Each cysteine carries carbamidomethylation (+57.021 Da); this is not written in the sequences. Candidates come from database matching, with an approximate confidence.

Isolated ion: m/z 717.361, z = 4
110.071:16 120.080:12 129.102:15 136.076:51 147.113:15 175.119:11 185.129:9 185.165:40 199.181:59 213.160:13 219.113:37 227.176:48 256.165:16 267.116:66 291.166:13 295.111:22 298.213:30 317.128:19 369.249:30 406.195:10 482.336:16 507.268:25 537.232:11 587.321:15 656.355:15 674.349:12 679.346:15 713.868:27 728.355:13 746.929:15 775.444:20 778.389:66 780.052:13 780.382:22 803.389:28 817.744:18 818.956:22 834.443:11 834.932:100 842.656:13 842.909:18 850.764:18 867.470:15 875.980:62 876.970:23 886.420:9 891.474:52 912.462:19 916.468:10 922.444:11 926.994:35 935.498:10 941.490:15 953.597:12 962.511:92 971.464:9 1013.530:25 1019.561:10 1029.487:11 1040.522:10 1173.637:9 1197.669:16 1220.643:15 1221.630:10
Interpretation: MGQVLAGMHDQDLIHGDLTTSNMLLR
Estimated probability: 0.90
Runners-up: none in contention
Mods: none; Bond coverage: 9 of 25; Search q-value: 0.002; Neutral mass: 2865.415 Da; Residues whose order the peaks leave open: G2-Q3, A6-I14, G16-L18, T20-L25
Ions assigned: y21+++ M+1 780.382 | y25+++ 912.462 | b3 317.128 | y22+++ 817.744 | y23+++ 850.764 | immonium H 110.071 | y12++ 679.346 | y11 1220.643 | y21+++ 780.052 | y7 834.443 | y1 175.119 | y8 935.498

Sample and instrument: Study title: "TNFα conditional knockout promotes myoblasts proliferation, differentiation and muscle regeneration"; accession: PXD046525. The sample derives from Mus musculus. The study asks how loss of TNFα in muscle affects myoblast differentiation and which proteins in the TNFα pathway change. Primary myoblasts from floxed control and TNFα conditional knockout mice were differentiated for 2 days, and their nuclear and cytoplasmic proteins were profiled separately. Conditions of this sample: material: primary myoblasts; genotype: floxed control (Tnf flox); time: 2 days differentiation; extract: cytoplasmic protein fraction. Peptides were generated by digestion with trypsin. Peptides were fragmented with HCD and the spectra were recorded on Orbitrap Exploris 480.